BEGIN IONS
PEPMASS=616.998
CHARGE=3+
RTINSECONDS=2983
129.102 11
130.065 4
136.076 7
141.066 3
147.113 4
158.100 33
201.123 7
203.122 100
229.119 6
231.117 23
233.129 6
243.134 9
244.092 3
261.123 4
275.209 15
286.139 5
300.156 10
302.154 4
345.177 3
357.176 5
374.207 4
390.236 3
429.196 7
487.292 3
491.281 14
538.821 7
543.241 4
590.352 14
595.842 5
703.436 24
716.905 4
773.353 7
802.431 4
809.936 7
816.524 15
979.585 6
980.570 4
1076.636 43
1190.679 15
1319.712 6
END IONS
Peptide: MVADLENPYILVTDKK
Confidence: 0.99
Modified residues: none
Monoisotopic mass: 1847.9703 Da
Share of listed intensity explained: 89%
Cleavages seen: 14 of 15
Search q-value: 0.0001
Assigned peaks:
ion	m/z
y1-H2O	129.102
imm Y	136.076
y1	147.113
int VT	201.123
a2	203.122
int DL	229.119
b2	231.117
int PY-CO	233.129
int LE	243.134
int EN	244.092
int PY	261.123
y2	275.209
int VAD	286.139
int ADL	300.156
b3	302.154
int TDK	345.177
int LEN	357.176
int PYI	374.207
y3	390.236
int ADLE	429.196
int PYIL	487.292
y4	491.281
y9++	538.821
y5	590.352
y10++	595.842
y6	703.436
y12++	716.905
b7	773.353
y14++	809.936
y7	816.524
y8	979.585
y9	1076.636
y10	1190.679
y11	1319.712

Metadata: Proteins were digested with trypsin.